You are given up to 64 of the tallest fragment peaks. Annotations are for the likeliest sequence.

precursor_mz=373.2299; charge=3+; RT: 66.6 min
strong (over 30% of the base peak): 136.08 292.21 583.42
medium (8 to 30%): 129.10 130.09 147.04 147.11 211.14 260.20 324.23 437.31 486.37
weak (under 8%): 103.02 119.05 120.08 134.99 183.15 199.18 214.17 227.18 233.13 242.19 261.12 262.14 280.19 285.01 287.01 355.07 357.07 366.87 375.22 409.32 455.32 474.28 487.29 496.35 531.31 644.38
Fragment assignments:
* 147.11 = y1
* 262.14 = y2
* 531.31 = y5
* 375.22 = b3
* 474.28 = b4
* 644.38 = b6
* 129.10 = y1-H2O
* 130.09 = y1-NH3
* 120.08 = Imm-F
Candidates, best first:
1. AFRVLGVIDK [0.90]
PTMs: none
Precursor error: +2.1 ppm
Backbone bonds with an ion: 6 of 9
Protein match: Ribosomal protein S6 kinase delta-1 (Rps6kc1, Q8BLK9)
Position in protein: 338-347
Precursor neutral mass: 1116.668 Da
Residues whose order the peaks leave open: A1-R3, V7-I8

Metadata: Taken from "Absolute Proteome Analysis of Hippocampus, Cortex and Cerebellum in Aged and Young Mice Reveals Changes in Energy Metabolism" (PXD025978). The origin of the sample is Mus musculus. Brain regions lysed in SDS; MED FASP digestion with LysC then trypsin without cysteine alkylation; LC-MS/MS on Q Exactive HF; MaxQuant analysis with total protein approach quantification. The sample: strain: C57BL/10J; extract: SDS lysate, MED FASP LysC and trypsin digest. Enzymatic digestion was performed using trypsin. MS2 spectra: HCD, acquired on Q Exactive HF.